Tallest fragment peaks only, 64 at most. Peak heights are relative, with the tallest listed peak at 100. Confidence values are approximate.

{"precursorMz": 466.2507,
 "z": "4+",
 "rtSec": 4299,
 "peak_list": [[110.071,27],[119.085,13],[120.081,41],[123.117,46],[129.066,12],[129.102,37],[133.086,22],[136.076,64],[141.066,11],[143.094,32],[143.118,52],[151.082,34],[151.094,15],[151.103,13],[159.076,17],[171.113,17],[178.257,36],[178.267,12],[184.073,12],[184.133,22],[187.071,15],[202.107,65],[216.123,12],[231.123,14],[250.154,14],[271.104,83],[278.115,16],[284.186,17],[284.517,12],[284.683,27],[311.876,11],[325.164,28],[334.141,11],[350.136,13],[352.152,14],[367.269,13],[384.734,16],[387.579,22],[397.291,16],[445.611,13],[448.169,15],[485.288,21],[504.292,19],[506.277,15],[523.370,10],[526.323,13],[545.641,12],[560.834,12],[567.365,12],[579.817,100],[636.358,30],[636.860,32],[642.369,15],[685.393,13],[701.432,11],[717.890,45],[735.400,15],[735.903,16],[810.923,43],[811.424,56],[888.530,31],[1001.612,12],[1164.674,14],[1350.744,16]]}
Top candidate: AGLGEYLFERLTLKHD (good)
Elemental formula: C85H132N22O25
Error: +0.2 ppm
Backbone bonds with an ion: 7 of 15
Source protein: Ferritin light chain (FTL, P02792)
Position in protein: 160-175
Neutral mass: 1860.974 Da
Peak labels: 579.817 [y9^2+], 271.104 [y2], 136.076 [Imm-Y], 811.424 [y13^2+ isotope], 717.890 [y11^2+], 810.923 [y13^2+], 120.081 [Imm-F], 636.860 [y10^2+ isotope], 636.358 [y10^2+], 110.071 [Imm-H], 506.277 [y8^2+], 350.136 [internal GEY], 129.066 [b2]

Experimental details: The sample analysed here came from Homo sapiens. Sample conditions: material: brain tumor tissue; clinical group: medulloblastoma; extract: HLA class II immunoprecipitation (Tü39 and L243). Protease digestion: not performed. Instrument used: Orbitrap Fusion Lumos. Fragmentation used: HCD.